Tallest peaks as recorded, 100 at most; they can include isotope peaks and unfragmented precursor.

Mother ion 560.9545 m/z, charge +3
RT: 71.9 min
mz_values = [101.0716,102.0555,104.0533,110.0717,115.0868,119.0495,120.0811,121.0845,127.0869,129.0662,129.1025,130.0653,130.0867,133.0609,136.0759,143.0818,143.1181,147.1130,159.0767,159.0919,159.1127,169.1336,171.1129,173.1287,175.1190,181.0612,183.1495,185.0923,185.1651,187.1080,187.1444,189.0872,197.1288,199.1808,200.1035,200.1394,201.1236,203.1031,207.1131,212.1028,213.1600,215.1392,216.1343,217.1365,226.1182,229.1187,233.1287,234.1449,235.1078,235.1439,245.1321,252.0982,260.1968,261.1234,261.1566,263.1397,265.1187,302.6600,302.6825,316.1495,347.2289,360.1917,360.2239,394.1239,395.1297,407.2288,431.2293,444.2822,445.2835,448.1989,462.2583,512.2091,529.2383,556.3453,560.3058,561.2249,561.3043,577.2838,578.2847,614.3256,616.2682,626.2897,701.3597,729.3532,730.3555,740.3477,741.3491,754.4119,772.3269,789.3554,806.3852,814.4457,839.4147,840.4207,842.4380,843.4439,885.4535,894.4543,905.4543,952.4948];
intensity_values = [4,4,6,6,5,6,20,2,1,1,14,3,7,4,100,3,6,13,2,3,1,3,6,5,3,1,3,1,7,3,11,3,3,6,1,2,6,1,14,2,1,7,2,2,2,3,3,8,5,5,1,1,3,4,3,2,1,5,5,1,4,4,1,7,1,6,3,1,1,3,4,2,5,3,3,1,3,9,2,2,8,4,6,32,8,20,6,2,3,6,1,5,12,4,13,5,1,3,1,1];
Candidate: DTGRDALIVYDDLSK (99%)
Modified residues: none
Chemical formula: C72H117N19O27
Calculated monoisotopic mass: 1679.8366 Da
Precursor error: +3.0 ppm
Matched intensity: 58%
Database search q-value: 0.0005
Precursor neutral mass: 1679.842 Da
Order taken from the database: D1-A6
Peaks accounted for: y1 at 147.11, y2 at 234.14, y3 at 347.23, y4 at 462.26, y5 at 577.28, y6 at 740.35, y7 at 839.41, y8 at 952.49, b6 at 616.27, b7 at 729.35, b8 at 842.44, y1-H2O at 129.10, y1-NH3 at 130.09, y2-H2O at 216.13, a2 at 189.09, a7 at 701.36, a8 at 814.45, internal-TG at 159.08, internal-LS-CO at 173.13, internal-IV-CO at 185.17, internal-LS at 201.12, internal-IV at 213.16, internal-DL at 229.12, internal-VY-CO at 235.14, internal-VY at 263.14, internal-DLS at 316.15, internal-YDD at 394.12, immonium Y at 136.08, internal-YDD isotope at 395.13, y5 isotope at 578.28, b7 isotope at 730.36, y6 isotope at 741.35, y7 isotope at 840.42, b8 isotope at 843.44

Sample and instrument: Proteins were subjected to digestion with trypsin. Mass spectrometer Q Exactive HF, fragmentation HCD.